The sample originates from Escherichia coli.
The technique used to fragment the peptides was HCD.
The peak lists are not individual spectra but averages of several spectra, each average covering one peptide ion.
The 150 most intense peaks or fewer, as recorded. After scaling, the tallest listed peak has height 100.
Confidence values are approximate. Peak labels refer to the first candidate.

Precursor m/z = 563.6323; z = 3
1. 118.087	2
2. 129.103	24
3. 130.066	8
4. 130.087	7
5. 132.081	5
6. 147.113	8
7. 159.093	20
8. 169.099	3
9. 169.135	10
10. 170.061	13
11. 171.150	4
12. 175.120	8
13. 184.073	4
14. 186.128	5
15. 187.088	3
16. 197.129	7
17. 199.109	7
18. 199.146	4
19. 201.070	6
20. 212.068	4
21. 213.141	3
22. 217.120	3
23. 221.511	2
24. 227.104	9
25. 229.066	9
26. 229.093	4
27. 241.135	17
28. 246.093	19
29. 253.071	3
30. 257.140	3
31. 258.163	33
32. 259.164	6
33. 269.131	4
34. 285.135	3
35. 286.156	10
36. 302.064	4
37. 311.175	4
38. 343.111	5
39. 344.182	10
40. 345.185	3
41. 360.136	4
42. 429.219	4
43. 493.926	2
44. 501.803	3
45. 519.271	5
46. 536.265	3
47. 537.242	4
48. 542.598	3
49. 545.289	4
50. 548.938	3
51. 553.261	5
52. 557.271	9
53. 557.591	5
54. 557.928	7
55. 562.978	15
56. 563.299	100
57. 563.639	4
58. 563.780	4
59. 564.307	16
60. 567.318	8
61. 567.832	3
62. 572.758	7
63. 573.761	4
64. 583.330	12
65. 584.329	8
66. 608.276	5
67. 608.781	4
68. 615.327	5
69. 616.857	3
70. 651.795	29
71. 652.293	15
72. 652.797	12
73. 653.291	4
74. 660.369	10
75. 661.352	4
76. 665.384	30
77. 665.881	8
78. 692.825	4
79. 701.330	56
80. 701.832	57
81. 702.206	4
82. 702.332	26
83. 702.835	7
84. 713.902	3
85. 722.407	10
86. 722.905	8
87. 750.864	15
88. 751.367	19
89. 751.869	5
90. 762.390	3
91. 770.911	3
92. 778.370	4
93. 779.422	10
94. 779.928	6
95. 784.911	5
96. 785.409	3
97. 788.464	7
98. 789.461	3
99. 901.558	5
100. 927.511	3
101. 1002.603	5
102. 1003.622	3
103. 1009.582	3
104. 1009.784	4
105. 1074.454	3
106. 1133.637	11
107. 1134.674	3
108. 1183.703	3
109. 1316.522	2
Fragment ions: y1 = 147.113, y6 = 660.369, y7 = 788.464, y8 = 901.558, y9 = 1002.603, y9++ = 501.803, y10 = 1133.637, y10++ = 567.318, y11++ = 616.857, y12++ = 665.384, y13++ = 722.407, y14++ = 779.422, b2 = 246.093, b3 = 360.136, y1-H2O = 129.103, y1-NH3 = 130.087, y13-NH3++ = 713.902, y14-NH3++ = 770.911, b2-NH3 = 229.066, b3-NH3 = 343.111, prec+++ = 563.639, int NPV = 311.175, int PVMT = 429.219, y12++ isotope = 665.881, y13++ isotope = 722.905, y14++ isotope = 779.928, y7 isotope = 789.461, y9 isotope = 1003.622
What it could be:
1) MNNPVMTIKGEQAKK [0.99]
Mods: none
Elemental formula: C71H125N21O22S2
Monoisotopic mass: 1687.8749 Da
Bonds covered: 10 of 14